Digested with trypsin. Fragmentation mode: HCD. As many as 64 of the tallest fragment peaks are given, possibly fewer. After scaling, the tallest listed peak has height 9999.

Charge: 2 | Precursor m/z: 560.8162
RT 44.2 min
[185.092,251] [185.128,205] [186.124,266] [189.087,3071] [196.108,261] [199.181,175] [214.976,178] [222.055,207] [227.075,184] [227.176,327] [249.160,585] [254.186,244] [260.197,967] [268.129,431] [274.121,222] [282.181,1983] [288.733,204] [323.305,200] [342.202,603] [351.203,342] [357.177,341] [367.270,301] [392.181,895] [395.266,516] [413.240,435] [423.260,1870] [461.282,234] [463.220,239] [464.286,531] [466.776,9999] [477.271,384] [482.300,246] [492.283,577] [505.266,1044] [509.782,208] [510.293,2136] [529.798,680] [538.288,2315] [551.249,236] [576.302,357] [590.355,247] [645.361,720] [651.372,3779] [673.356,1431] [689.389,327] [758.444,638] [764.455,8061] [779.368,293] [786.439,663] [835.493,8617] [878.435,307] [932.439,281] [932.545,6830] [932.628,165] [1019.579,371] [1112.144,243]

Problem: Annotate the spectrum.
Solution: [(260.197, "y2"), (423.260, "y3"), (538.288, "y4"), (651.372, "y5"), (764.455, "y6"), (835.493, "y7"), (932.545, "y8"), (466.776, "y8++"), (1019.579, "y9"), (510.293, "y9++"), (189.087, "b2"), (357.177, "b4"), (268.129, "b3-H2O"), (185.092, "internal SP"), (185.128, "internal AL"), (199.181, "internal LL-CO"), (227.176, "internal LL"), (282.181, "internal PAL"), (342.202, "internal LLD"), (392.181, "internal LDY"), (395.266, "internal PALL"), (413.240, "internal ALLD"), (505.266, "internal LLDY"), (673.356, "internal PALLDY")]

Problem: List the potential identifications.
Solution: TSPALLDYLK (confidence 0.99)